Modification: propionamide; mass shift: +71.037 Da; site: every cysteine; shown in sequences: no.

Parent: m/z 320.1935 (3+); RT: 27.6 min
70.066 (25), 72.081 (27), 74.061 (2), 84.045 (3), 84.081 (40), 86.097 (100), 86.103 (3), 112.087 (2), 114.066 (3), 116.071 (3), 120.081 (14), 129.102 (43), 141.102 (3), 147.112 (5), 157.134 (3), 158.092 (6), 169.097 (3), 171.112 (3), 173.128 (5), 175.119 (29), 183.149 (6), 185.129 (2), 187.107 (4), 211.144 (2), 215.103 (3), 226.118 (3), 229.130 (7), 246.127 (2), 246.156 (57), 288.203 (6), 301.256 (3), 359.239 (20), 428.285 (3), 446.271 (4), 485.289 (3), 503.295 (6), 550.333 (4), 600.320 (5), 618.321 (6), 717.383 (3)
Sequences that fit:
1. LKVN(+0.98)GSLAR (0.98)
Precursor mass error: -2.1 ppm
Intensity explained: 68%
Bonds covered: 7 of 8
Identified fragments: 86.097 imm L/I, 246.156 y2, 84.081 imm K-NH3, 175.119 y1, 72.081 imm V, 359.239 y3, 229.130 y2-NH3, 503.295 y5, 618.321 y6, 158.092 y1-NH3, 187.107 internal VN(+0.98)-CO, 446.271 y4, 157.134 internal LA-CO, 485.289 y5-H2O, 717.383 y7, 215.103 internal VN(+0.98), 112.087 imm R-NH3, 185.129 internal LA

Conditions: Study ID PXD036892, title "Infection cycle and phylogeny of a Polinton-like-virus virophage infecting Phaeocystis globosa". The study isolates and characterises a virophage (PgVV-14T) that co-infects the alga Phaeocystis globosa together with the giant virus PgV-14T. Proteomics was done on purified viral particles, a virophage-only lysate, and infected versus control cells at early, middle and late infection (4, 6 and 8 h). Conditions of this sample: method: Q Exactive HF. The enzyme used for digestion was trypsin. Fragmentation was carried out by HCD.